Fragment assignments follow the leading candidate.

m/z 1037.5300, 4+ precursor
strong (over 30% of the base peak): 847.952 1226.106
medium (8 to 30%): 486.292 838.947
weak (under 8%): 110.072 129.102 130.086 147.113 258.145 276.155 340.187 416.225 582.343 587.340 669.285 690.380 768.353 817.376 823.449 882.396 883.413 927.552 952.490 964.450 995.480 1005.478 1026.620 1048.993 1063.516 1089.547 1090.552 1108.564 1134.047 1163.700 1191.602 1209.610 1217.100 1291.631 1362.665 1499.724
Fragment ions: {"416.225": "y4", "817.376": "y8", "964.450": "y9 +F", "1063.516": "y10 +V", "1291.631": "y12 +EV", "1362.665": "y13 +A", "1499.724": "y14 +H", "883.413": "y16++ +HE", "1005.478": "y18++ +PF", "1048.993": "y19++ +S", "1134.047": "y21++ +GI", "1226.106": "y23++ +AL", "1217.100": "y23-H2O++", "258.145": "internal-GIS", "110.072": "imm(H)"}
Leading candidate: [+42.0106]-IYKVEIDTKSYWKALGISPFHEHAEVVFTANDSGPR (good)
Modified residues: acetylation on the N-terminus | Formula: C191H284N48O56 | Theoretical neutral mass: 4146.0851 Da | Explained intensity: 39% | Protein: Transthyretin (TTR, P02766) | Protein positions: 88-123 | Stretches of unproven order: I1-K13, A14-L15, G16-I17, P19-F20, H21-E22, E25-V26, T29-D32, S33-R36

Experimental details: Material from Homo sapiens was analysed. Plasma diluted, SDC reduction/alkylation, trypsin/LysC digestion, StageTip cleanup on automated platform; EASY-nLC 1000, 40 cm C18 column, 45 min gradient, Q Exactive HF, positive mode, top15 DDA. Sample conditions: material: blood plasma. Fragmentation by HCD.